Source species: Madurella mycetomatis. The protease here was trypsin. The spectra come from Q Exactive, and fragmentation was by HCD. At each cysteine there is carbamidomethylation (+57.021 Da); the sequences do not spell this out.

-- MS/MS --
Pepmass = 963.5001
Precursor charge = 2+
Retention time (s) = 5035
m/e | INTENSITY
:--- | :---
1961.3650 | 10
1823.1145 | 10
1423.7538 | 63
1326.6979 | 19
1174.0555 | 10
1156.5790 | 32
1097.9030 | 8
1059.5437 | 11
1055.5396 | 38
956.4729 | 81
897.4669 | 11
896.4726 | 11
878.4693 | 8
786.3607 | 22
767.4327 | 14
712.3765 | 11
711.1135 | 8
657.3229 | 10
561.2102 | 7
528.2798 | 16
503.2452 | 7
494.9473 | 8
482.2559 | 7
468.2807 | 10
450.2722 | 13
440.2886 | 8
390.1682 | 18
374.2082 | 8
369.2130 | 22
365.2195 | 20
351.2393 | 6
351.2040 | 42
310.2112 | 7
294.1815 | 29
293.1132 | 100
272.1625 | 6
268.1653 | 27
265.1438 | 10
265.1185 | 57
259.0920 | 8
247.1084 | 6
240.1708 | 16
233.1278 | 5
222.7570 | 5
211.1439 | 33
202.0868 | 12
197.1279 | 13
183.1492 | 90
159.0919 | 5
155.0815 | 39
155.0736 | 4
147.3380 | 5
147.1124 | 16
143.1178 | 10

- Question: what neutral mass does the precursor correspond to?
  1924.986 Da; that is (m/z − 1.00728) times 2.

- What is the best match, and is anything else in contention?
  {"YEPLPGLTVGLEEYAFK": "confident, 99%"}

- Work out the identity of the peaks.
  147.1124 (y1+), 155.0815 (int(PG)), 183.1492 (int(PL-CO)), 211.1439 (int(PL)), 259.0920 (int(EE)), 265.1185 (a2+), 268.1653 (int(LPG)), 272.1625 (int(GLT)), 293.1132 (b2+), 294.1815 (y2+), 365.2195 (y3+), 369.2130 (int(PGLT)), 390.1682 (b3+), 468.2807 (int(PGLTV)), 503.2452 (b4+), 528.2798 (y4+), 657.3229 (b6+), 712.3765 (y13++), 786.3607 (y6+), 956.4729 (y8+), 1055.5396 (y9+), 1156.5790 (y10+), 1326.6979 (y12+), 1423.7538 (y13+)